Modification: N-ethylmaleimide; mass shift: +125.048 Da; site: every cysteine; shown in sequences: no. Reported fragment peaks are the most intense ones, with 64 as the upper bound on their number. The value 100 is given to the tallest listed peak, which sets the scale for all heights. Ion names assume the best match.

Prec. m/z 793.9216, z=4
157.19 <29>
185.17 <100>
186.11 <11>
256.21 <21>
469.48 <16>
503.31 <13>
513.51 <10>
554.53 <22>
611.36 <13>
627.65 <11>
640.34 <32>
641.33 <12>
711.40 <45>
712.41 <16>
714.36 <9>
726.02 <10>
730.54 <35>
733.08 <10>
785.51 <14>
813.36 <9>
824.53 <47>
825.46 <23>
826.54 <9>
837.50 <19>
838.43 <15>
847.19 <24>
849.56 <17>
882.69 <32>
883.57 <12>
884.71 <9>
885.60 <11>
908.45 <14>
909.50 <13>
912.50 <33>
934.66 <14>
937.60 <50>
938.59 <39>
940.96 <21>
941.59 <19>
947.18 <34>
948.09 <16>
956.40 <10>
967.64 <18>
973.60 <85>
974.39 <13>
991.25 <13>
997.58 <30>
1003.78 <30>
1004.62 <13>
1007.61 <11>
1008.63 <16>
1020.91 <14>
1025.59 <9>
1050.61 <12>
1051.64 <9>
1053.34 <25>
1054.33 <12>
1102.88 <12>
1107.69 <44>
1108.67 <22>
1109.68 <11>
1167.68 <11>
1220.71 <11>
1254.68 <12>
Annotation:
m/z 503.31: y4
m/z 640.34: y5 +H
m/z 711.40: y6 +A
m/z 824.53: y7 +L
m/z 937.60: y8 +I
m/z 469.48: y8^2
m/z 1107.69: y10 +GI
m/z 554.53: y10^2
m/z 1220.71: y11 +L
m/z 733.08: y13^2 +DE
m/z 847.19: y14^2 +C
m/z 882.69: y15^2 +A
m/z 947.18: y16^2 +E
m/z 1003.78: y17^2 +I
m/z 1102.88: y19^2 +VV
m/z 940.96: y26^3
m/z 973.60: y27^3 +P
m/z 1020.91: y29^3 +AA
m/z 185.17: b2 +IA
m/z 256.21: b3 +A
m/z 1167.68: b13
m/z 912.50: b18^2
m/z 157.19: a2
m/z 1050.61: y9 or b12-H2O
m/z 1053.34: y18^2 or b21-H2O^2
m/z 641.33: y5 isotope
m/z 712.41: y6 isotope
m/z 825.46: y7 isotope
m/z 1108.67: y10 isotope
Suggested sequence: IAAPSGSAADKVVIEACDELGIILAHTNLR
How sure: 0.99
Alternatives: none found
PTMs: only the fixed ones; Elemental formula: C138H230N38O45S; Theoretical neutral mass: 3171.6598 Da; Explained intensity: 63%; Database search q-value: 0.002; Protein's organism: Homo sapiens; Stretches of unproven order: S5-K11, G21-I22, T27-R30

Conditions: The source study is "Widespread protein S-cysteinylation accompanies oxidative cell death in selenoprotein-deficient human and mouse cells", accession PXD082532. Species in the dataset: Homo sapiens and Mus musculus. The study asks whether disrupting selenocysteine metabolism upstream of GPX4 drives oxidative cell death, measuring protein S-cysteinylation. PSTK-knockout human HT-1080 cells and Txnrd1-knockout mouse Pfa1 cells were treated with or without buthionine sulfoximine to deplete glutathione, in the presence of liproxstatin-1, and cysteinylated, NEM-capped and unmodified cysteines were quantified in the same run. Conditions of this sample: extract: in-gel tryptic digest. The peptides result from digestion with trypsin. Spectra were recorded on Orbitrap Fusion Lumos using HCD fragmentation. MS2 resolution: low (0.5 m/z tolerance).